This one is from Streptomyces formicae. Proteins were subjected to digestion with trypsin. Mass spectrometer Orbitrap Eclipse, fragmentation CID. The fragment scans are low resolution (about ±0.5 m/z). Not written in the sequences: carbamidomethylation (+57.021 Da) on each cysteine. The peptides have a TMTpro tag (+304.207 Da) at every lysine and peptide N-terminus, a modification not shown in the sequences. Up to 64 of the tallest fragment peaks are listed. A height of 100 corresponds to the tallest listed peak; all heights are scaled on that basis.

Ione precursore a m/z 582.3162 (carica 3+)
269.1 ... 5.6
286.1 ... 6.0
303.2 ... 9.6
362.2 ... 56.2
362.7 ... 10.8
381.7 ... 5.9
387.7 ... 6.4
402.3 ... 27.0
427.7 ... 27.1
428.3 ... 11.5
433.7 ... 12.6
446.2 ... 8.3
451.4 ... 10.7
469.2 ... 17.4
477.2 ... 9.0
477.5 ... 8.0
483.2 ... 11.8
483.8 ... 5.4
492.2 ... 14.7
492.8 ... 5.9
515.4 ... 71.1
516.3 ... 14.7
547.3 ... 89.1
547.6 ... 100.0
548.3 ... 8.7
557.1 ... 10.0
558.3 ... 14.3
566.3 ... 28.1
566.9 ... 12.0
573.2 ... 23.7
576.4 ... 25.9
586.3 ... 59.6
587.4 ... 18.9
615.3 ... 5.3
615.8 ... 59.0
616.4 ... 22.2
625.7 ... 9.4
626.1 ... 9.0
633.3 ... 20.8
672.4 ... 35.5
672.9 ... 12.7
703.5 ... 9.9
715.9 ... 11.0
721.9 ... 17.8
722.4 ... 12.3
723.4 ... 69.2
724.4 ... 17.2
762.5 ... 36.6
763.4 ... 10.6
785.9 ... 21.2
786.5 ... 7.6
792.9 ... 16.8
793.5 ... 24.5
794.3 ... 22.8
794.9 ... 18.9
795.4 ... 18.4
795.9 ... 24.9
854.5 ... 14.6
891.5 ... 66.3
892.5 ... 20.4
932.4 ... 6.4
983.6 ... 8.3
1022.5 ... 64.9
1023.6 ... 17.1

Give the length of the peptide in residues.
Residue count: 13.

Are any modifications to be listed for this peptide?
No, none to report.

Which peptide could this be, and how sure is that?
ATVGEEMHALVQR - confident, 99%

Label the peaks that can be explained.
286.1 [y2-NH3]; 303.2 [y2]; 362.2 [y6^2]; 381.7 [b5^2]; 402.3 [y3]; 427.7 [y7^2]; 446.2 [b6^2]; 492.2 [y8^2]; 515.4 [y4]; 516.3 [y4 isotope]; 558.3 [b3-H2O]; 576.4 [b3]; 586.3 [y5]; 587.4 [y5 isotope]; 615.3 [b4-H2O]; 615.8 [b9^2]; 633.3 [b4]; 672.4 [b10^2]; 721.9 [b11^2]; 723.4 [y6]; 724.4 [y6 isotope]; 762.5 [b5]; 763.4 [b5 isotope]; 785.9 [b12^2]; 854.5 [y7]; 891.5 [b6]; 892.5 [b6 isotope]; 983.6 [y8]; 1022.5 [b7]; 1023.6 [b7 isotope]

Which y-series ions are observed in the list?
y2, y3, y4, y5, y6, y7 and y8.

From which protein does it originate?
Protein containing aminopeptidase domain (KY5_0152c, A0A291Q0F9), residues 2 to 14.

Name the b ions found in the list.
b3, b4, b5, b6, b7, b9, b10, b11 and b12.

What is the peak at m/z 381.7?
m/z 381.7 corresponds to b5^2, i.e. the first 5 residues (ATVGE), charge 2+.